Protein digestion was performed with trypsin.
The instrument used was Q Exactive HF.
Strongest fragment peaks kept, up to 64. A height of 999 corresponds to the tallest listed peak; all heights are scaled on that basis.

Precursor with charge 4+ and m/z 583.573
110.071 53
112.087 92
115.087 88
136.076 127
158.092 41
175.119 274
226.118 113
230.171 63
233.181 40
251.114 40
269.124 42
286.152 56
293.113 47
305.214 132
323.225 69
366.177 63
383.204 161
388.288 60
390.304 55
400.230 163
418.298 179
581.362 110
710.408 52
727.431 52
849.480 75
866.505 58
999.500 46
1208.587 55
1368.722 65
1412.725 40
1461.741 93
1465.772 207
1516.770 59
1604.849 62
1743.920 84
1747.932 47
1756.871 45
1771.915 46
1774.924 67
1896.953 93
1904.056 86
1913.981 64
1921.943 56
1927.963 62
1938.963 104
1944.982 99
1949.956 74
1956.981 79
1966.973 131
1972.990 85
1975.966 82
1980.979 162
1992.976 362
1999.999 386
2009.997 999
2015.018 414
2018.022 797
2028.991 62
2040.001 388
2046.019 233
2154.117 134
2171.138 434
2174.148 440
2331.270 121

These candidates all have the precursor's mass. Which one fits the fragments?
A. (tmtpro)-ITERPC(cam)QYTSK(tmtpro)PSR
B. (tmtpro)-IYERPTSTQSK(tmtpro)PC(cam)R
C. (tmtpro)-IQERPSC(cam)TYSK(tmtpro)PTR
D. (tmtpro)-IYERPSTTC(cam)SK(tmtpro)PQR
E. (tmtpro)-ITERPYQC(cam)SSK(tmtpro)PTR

Option D: (tmtpro)-IYERPSTTC(cam)SK(tmtpro)PQR.

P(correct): 99%
Fragment assignments:
- imm(R-NH3), 112.087
- imm(Y), 136.076
- y_1-NH3, 158.092
- y_1, 175.119
- y_2-NH3, 286.152
- cleaved tag, 305.214
- y_3-NH3, 383.204
- a_1, 390.304
- y_3, 400.230
- b_1, 418.298
- b_2, 581.362
- b_3, 710.408
- b_4-NH3, 849.480
- b_4, 866.505
- y_9, 1368.722
- b_9, 1412.725
- y_10, 1465.772
- y_11-NH3, 1604.849
- y_13-NH3, 1896.953
- y_13, 1913.981
- p, 2331.270